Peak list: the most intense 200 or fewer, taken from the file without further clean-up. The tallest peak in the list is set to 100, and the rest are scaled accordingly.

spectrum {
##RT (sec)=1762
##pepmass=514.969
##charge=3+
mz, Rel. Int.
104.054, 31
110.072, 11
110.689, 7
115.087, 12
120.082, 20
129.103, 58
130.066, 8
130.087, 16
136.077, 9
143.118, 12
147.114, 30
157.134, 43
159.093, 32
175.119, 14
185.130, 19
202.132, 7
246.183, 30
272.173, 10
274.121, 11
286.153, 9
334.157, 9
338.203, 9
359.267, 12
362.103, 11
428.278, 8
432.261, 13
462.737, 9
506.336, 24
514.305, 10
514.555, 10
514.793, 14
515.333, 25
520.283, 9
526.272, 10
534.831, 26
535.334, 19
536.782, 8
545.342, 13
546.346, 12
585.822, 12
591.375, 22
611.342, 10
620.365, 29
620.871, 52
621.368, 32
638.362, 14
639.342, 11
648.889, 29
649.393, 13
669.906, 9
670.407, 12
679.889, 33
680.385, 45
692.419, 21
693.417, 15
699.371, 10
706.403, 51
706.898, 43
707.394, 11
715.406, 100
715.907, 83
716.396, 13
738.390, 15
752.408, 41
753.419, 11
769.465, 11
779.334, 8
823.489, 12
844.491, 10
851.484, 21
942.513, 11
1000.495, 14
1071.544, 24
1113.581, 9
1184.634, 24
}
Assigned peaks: imm(F) 120.08; y1-H2O 129.10; y1-NH3 130.09; y1 147.11; a2 157.13; imm(W) 159.09; b2 185.13; y2 246.18; ER internal 286.15; WF internal 334.16; y5-NH3^2+ 338.20; y3 359.27; y4 506.34; b6 638.36; y11^2+ 679.89; y11^2+ isotope 680.39; y5 692.42; y5 isotope 693.42; y12-H2O^2+ 706.40; y12^2+ 715.41; y12^2+ isotope 715.91; b7 752.41; a8 823.49; b8 851.48; b10 1184.63
Putative IDs:
  LAERPANVWFIVK, probability 99%
Formula: C74H115N19O17 | Intensity explained: 51% | Cleavages seen: 9 of 12 | Organism: Acididesulfobacillus acetoxydans | Precursor neutral mass: 1541.885 Da | Stretches of unproven order: E3-A6

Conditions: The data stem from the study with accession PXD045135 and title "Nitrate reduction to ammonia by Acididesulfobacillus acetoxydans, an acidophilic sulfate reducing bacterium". The sample originates from Acididesulfobacillus acetoxydans. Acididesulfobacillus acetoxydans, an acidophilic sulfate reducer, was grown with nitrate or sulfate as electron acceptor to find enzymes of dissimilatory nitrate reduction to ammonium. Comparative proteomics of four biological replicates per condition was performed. Cleaved with trypsin. These are HCD spectra acquired on Orbitrap Exploris 480.